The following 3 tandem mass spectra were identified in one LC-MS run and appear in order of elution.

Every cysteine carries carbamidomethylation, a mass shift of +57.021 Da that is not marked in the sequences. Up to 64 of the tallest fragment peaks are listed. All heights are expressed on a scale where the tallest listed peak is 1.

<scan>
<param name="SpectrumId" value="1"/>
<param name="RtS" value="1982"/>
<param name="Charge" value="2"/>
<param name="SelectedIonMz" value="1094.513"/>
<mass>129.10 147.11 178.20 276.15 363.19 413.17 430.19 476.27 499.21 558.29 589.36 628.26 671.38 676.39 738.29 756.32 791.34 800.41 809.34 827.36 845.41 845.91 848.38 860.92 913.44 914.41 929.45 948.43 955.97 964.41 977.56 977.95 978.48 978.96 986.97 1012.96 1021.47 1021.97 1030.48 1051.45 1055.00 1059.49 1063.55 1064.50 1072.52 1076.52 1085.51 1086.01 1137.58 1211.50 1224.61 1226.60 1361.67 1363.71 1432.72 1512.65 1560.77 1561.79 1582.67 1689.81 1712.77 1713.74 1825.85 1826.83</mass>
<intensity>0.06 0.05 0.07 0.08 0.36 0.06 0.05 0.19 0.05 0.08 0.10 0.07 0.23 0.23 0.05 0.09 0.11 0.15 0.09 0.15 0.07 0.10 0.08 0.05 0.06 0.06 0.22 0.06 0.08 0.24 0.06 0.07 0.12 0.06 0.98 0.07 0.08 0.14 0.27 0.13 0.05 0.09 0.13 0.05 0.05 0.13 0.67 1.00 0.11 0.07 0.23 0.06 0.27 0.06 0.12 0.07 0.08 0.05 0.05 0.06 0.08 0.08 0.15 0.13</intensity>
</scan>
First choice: AGSPGEEQAHSCSTLSLLSEK
Reliability: very high, 99%
Mods: only the fixed ones
Share of listed intensity explained: 80%
Precursor neutral mass: 2187.011 Da
Marked peaks:
129.10  y1-H2O
147.11  y1
276.15  y2
363.19  y3
413.17  int. PGEE
476.27  y4
499.21  b6
589.36  y5
628.26  b7
676.39  y6
738.29  b8-H2O
756.32  b8
791.34  b16-H2O++
809.34  b9-H2O
827.36  b9
845.41  y15++
845.91  y15++ 13C
848.38  b17-NH3++
913.44  b18++
929.45  y17-H2O++
948.43  b19-NH3++
964.41  b10
977.56  y9
977.95  y18-H2O++
986.97  y18++
1012.96  b20-NH3++
1021.47  b20++
1021.97  y19-NH3++
1030.48  y19++
1051.45  b11
1085.51  prec-H2O++
1086.01  prec-NH3++
1137.58  y10
1211.50  b12
1224.61  y11
1361.67  y12
1432.72  y13
1512.65  b15
1560.77  y14
1582.67  b16-NH3
1689.81  y15
1712.77  b17
1825.85  b18

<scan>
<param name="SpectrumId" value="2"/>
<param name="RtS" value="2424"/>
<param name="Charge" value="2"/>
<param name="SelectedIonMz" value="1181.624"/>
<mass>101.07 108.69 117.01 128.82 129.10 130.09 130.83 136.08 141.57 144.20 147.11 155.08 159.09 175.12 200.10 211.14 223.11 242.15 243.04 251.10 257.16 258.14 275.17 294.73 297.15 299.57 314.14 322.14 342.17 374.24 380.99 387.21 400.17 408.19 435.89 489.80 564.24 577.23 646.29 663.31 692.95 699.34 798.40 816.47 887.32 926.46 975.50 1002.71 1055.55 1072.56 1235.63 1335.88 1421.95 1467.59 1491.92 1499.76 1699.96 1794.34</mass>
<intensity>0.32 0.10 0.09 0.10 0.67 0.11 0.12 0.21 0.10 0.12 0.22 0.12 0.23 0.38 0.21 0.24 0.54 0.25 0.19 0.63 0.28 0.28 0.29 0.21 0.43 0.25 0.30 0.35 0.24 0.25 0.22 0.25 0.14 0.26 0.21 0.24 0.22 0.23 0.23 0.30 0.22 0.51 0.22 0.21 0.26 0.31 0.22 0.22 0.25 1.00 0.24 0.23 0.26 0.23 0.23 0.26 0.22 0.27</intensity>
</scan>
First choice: SYAQNVTVWIKPSGLQTDVQK
Reliability: high, 90%
Mods: none
Share of listed intensity explained: 47%
Precursor neutral mass: 2361.233 Da
Marked peaks:
101.07  immonium Q
129.10  y1-H2O
130.09  y1-NH3
136.08  immonium Y
147.11  y1
159.09  immonium W
223.11  a2
251.10  b2
257.16  y2-H2O
258.14  y2-NH3
275.17  y2
322.14  b3
342.17  int. QNV
374.24  y3
387.21  int. TVW
564.24  b5
646.29  b6-NH3
663.31  b6
975.50  y9
1055.55  y10-NH3
1072.56  y10
1699.96  y15

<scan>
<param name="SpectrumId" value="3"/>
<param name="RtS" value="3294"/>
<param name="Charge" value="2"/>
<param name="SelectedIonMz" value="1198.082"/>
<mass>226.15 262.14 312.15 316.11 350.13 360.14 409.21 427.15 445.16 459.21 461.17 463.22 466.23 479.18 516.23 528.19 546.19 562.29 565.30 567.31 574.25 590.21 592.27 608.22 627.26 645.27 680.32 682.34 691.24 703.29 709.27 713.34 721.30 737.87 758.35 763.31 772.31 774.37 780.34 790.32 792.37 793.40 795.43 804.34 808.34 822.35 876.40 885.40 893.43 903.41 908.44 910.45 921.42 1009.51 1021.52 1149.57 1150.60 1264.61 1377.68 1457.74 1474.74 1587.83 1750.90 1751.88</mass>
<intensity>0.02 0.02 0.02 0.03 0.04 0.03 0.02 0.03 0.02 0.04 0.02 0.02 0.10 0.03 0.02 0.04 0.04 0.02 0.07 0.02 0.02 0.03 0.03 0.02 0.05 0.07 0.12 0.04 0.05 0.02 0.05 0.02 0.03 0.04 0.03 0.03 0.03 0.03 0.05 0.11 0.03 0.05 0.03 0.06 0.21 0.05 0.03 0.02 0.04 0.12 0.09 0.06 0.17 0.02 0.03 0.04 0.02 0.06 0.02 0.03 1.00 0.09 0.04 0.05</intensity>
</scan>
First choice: VTEEGEYIPLDQIDIDVGFDK
Reliability: very high, 99%
Mods: none
Share of listed intensity explained: 75%
Precursor neutral mass: 2394.149 Da
Marked peaks:
262.14  y2
312.15  b3-H2O
316.11  int. EEG
350.13  int. GEY
360.14  int. TEE
409.21  y3
445.16  int. EEGE
459.21  b4
463.22  int. GEYI
466.23  y4
479.18  int. EGEY
516.23  b5
565.30  y5
567.31  int. PLDQI
627.26  b6-H2O
645.27  b6
680.32  y6
682.34  int. PLDQID
737.87  y13++
780.34  a7
790.32  b7-H2O
793.40  y7
808.34  b7
893.43  a8
903.41  b8-H2O
908.44  y8
921.42  b8
1021.52  y9
1149.57  y10
1264.61  y11
1377.68  y12
1474.74  y13
1587.83  y14
1750.90  y15

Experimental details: Experimental condition: run type: standard. Precursors were fragmented using HCD. Material: synthetic peptides.